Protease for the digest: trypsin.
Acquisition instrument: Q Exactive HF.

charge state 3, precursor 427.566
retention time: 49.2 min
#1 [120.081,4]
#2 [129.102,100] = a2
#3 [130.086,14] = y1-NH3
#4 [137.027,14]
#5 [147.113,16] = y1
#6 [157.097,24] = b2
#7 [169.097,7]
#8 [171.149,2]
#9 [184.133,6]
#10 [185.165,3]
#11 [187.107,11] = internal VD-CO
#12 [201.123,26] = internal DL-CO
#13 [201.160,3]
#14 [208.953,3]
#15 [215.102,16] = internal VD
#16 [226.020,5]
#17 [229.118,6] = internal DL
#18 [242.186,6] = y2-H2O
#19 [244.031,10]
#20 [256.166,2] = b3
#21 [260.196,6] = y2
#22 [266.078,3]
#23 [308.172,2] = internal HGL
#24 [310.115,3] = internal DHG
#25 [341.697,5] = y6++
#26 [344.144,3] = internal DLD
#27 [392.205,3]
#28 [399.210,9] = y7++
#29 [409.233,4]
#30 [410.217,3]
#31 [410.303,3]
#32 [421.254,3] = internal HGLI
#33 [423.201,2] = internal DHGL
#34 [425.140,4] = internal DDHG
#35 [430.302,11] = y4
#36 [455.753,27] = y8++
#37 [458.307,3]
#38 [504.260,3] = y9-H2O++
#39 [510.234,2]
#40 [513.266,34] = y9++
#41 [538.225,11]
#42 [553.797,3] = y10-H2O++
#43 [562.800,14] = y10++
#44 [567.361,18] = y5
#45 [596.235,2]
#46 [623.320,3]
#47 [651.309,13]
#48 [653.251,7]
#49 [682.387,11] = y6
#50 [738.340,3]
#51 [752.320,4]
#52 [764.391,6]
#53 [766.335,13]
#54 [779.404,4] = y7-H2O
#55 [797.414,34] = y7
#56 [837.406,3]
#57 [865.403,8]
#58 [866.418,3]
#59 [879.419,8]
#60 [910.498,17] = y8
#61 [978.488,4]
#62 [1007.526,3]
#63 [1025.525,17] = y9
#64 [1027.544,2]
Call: GVVDLDDHGLIK 99%
Modified residues: none
Calculated monoisotopic mass: 1279.6772 Da
Backbone bonds with an ion: 9 of 11
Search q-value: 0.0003
Residues whose order the peaks leave open: G1-V2, G9-L10